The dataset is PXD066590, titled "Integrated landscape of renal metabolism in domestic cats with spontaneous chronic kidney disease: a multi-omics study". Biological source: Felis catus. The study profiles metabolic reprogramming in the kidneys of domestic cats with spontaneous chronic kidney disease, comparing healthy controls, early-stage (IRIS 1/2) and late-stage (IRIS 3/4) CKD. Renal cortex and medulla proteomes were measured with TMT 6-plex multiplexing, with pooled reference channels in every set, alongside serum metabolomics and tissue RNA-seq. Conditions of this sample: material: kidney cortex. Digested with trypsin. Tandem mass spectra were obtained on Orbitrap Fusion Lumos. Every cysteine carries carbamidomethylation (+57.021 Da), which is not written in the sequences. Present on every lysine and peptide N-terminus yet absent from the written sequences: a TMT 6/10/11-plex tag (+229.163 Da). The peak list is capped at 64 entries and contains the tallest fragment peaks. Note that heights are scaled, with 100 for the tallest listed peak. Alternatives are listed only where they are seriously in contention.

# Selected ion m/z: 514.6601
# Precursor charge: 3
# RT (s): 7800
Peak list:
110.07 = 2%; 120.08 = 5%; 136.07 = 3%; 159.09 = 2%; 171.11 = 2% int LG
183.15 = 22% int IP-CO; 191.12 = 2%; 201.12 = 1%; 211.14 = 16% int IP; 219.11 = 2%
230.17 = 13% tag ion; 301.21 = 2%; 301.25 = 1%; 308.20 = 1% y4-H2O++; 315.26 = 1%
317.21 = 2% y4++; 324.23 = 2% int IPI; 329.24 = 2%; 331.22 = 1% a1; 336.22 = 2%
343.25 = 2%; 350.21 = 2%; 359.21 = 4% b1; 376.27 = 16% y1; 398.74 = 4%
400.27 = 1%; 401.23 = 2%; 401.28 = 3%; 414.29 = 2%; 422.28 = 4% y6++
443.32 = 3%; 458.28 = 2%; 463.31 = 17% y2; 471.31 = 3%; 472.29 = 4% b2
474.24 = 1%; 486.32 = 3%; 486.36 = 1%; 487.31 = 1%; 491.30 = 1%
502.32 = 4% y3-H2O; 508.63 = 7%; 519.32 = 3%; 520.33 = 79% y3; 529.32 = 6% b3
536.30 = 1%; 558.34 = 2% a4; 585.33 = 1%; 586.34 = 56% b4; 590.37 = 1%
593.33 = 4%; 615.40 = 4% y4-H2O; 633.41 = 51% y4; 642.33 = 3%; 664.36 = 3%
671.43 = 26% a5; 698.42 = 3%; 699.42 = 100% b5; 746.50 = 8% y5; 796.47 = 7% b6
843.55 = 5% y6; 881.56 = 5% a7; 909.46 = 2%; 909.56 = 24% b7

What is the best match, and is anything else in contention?
1. ELGGIPIIGSK (prob. 99%)

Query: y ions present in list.
y1, y2, y3, y4, y5 and y6.

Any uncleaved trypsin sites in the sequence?
Zero.

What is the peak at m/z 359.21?
It is b1 at m/z 359.21: the first residue (E), charge 1+.